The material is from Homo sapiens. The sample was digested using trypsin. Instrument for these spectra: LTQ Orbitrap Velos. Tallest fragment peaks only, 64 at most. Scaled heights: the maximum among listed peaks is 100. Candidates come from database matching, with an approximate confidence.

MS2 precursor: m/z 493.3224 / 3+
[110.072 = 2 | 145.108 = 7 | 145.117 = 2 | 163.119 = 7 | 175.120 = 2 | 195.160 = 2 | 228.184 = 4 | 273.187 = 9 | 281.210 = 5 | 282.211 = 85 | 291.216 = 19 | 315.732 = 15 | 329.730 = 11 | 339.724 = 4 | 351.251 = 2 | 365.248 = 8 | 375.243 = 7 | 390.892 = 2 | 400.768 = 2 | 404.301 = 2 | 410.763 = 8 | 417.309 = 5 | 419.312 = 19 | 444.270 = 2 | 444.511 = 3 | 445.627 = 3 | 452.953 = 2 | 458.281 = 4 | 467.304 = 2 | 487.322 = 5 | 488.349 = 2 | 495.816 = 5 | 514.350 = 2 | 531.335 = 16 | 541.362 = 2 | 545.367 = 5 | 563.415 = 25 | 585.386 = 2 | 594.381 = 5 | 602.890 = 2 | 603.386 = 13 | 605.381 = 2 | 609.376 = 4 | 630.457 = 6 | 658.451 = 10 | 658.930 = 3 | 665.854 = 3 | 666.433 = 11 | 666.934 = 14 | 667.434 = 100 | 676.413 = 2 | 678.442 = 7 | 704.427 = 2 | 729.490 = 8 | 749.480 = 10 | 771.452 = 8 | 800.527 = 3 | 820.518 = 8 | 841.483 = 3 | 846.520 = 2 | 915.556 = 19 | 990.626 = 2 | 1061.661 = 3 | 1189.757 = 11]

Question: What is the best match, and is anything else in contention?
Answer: [iTRAQ4plex]-K[iTRAQ4plex]AGLAADK[iTRAQ4plex]K[iTRAQ4plex]
Assignment confidence: 99%
Next best: none

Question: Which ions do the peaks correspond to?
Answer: y2^2+ at 282.211; y2 at 563.415; b7 at 915.556; y1 at 291.216; y8^2+ at 531.335; b4^2+ at 329.730; b4 at 658.451; y4 at 749.480; b3^2+ at 273.187; b5 at 729.490; b5^2+ at 365.248; y5^2+ at 410.763; y5 at 820.518; y3 at 678.442; y4^2+ at 375.243; a4 at 630.457; y7^2+ at 495.816; prec-18^3+ at 487.322; b8^2+ at 594.381; b3 at 545.367; b1 at 417.309; b7^2+ at 458.281; y3^2+ at 339.724; b6 at 800.527; y8 at 1061.661; b6^2+ at 400.768; y6^2+ at 467.304; b2 at 488.349; y7 at 990.626

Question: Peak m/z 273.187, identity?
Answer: The m/z 273.187 peak is b3^2+, meaning the first 3 residues (KAG), charge 2+.

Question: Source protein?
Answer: Cytoskeleton-associated protein 5 (CKAP5, Q14008), residues 504 to 512.

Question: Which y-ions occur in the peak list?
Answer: y1, y2, y3, y4, y5, y6, y7 and y8.

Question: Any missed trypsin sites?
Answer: 2: after K1 and K8.